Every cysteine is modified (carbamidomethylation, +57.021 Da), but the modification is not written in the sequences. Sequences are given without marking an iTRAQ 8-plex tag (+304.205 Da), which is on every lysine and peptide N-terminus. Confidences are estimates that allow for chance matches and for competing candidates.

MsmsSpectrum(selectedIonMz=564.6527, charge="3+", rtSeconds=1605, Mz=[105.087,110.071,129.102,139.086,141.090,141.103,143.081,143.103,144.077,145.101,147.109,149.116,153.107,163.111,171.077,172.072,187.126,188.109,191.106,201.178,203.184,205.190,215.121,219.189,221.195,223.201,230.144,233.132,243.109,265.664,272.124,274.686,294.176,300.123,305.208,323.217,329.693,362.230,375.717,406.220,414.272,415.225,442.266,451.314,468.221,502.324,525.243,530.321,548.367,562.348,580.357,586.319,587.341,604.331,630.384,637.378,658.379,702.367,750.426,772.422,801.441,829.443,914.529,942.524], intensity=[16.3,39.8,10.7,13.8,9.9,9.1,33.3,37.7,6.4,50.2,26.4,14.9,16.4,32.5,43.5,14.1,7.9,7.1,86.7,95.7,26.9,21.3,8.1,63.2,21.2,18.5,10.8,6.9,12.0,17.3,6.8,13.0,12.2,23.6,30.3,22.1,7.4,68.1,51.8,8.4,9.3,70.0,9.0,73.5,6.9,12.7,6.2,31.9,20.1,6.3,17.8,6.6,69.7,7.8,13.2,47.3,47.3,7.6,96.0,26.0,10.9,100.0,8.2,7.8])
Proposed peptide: GPAGANGLP(ox)GEK, fairly high
Formula: C59[13C]14H122N20[15N]2O23
Calculated mass: 1690.9464 Da
Mass error: -6.0 ppm
Bond coverage: 10 of 11
Neutral mass: 1690.936 Da
Order taken from the database: P2-A3
Fragment matches: internal-GAN at 243.109, b(1) at 362.230, y(4)++ at 375.717, y(1) at 451.314, a(3) at 502.324, b(3) at 530.321, y(2)-H2O at 562.348, y(2) at 580.357, b(4) at 587.341, a(5) at 630.384, y(3) at 637.378, b(5) at 658.379, y(4) at 750.426, b(6) at 772.422, b(7) at 829.443, a(8) at 914.529, b(8) at 942.524

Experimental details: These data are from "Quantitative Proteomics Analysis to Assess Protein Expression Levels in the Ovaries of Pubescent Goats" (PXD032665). The biological source of the sample is Capra hircus. Recorded for this sample: strain: Anhui white goat; material: ovary; itraq mix: prepubertal and pubertal ovaries. Protease for the digest: trypsin. Spectrometer: Q Exactive HF.